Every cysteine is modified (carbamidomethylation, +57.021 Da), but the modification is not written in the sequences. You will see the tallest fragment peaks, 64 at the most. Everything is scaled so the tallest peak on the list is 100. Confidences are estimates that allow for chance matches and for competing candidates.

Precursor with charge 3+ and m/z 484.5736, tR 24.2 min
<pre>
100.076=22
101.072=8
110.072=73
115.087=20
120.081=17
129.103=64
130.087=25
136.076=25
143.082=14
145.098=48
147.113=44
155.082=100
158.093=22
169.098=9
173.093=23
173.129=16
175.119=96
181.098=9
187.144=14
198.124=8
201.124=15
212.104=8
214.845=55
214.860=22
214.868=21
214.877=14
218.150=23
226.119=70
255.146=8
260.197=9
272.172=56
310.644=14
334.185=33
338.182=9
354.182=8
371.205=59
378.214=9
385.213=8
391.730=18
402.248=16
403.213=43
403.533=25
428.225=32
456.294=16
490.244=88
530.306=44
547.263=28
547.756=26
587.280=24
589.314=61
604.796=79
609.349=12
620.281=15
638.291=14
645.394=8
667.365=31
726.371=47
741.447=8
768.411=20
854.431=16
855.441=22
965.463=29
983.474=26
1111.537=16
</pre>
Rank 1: ATAPQT[Formyl]QHVSPMR - probable, 90%
Mods: formylation on T6
Elemental formula: C60H98N20O20S
Theoretical neutral mass: 1450.6987 Da
Bond coverage: 10 of 12
Stretches of unproven order: A1-T2, P11-M12
Assignments: 175.119 = y1 | 403.213 = y3 | 490.244 = y4 | 589.314 = y5 | 726.371 = y6 | 854.431 = y7 | 983.474 = y8 | 1111.537 = y9 | 604.796 = y10^2 | 403.533 = y10^3 | 173.093 = b2 | 158.093 = y1-NH3 | 965.463 = y8-H2O | 547.263 = y9-H2O^2 | 547.756 = y9-NH3^2 | 155.082 = b2-H2O | 226.119 = b3-H2O | 145.098 = a2 | 169.098 = internal AP | 620.281 = internal PQT[Formyl]QH | 101.072 = Q immonium | 110.072 = H immonium

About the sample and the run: Sample details: material: SDS-PAGE gel band of immunoprecipitate; treatment: immunoprecipitation with monoclonal antibody; extract: antibody pull-down, in-gel digest. The protease used was trypsin. Fragmented by HCD.